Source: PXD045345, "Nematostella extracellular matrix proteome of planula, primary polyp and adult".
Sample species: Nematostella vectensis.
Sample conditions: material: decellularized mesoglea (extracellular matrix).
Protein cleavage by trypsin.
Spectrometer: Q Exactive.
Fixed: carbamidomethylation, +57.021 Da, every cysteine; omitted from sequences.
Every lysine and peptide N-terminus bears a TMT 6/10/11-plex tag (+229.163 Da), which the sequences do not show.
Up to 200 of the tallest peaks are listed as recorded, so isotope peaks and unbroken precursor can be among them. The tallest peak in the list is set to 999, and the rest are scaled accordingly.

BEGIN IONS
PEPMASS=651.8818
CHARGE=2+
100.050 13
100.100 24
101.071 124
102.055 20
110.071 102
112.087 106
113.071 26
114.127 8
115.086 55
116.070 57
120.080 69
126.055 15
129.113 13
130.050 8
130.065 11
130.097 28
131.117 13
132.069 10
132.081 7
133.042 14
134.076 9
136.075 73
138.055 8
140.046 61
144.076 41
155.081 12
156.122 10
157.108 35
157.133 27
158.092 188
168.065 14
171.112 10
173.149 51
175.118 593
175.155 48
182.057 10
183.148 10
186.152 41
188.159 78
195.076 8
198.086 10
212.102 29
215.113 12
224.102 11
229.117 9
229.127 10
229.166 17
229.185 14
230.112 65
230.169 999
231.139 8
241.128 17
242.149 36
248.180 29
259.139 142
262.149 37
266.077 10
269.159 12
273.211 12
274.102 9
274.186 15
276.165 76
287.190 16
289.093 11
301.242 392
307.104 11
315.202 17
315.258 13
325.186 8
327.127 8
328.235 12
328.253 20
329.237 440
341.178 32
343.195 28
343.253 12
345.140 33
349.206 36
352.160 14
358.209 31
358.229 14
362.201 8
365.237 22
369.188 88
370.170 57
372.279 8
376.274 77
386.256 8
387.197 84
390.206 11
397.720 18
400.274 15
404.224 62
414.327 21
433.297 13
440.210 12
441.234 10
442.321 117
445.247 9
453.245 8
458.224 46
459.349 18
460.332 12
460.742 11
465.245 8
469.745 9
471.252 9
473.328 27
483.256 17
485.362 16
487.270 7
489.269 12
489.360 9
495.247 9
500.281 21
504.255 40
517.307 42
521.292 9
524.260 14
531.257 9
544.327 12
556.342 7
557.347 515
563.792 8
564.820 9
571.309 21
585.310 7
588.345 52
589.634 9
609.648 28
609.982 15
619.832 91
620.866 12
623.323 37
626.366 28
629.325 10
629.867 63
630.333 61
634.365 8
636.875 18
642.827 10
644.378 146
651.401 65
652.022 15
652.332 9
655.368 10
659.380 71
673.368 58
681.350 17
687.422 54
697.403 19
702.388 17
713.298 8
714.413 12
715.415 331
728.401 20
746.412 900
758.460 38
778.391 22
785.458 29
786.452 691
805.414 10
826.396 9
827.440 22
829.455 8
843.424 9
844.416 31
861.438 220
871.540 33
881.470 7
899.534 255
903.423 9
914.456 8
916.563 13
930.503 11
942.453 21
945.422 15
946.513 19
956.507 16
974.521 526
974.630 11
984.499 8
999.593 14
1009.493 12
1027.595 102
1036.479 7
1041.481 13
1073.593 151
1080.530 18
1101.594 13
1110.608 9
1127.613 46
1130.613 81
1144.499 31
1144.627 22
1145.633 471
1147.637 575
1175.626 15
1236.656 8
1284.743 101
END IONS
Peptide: VLDSAAIQTR 99%
Mods: only the fixed ones
Calculated mass: 1301.7506 Da
Mass error: -1.2 ppm
Matched intensity: 63%
Bond coverage: 9 of 9
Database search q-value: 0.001
Source protein: UspA domain-containing protein (NEMVEDRAFT_v1g236573, A7RRQ2)
Species: Nematostella vectensis
Order not fixed by the main ion series: none
Peak labels: 101.071 imm Q, 112.087 imm R-17, 129.113 imm R, 157.108 y1-18, 158.092 y1-17, 175.118 y1, 212.102 int QT-18, 229.117 int LD, 230.112 int QT, 230.169 intact tag, 242.149 int IQ, 259.139 y2-17, 274.102 int DSA, 276.165 y2, 301.242 a1, 325.186 int IQT-18, 329.237 b1, 343.195 int IQT, 345.140 int DSAA, 387.197 y3-17, 404.224 y3, 414.327 a2, 442.321 b2, 500.281 y4-17, 517.307 y4, 557.347 b3, 588.345 y5, 626.366 b4-18, 644.378 b4, 659.380 y6, 687.422 a5, 697.403 b5-18, 715.415 b5, 728.401 y7-18, 746.412 y7, 758.460 a6, 786.452 b6, 843.424 y8-18, 844.416 y8-17, 861.438 y8, 871.540 a7, 899.534 b7, 956.507 y9-18, 974.521 y9, 999.593 a8, 1027.595 b8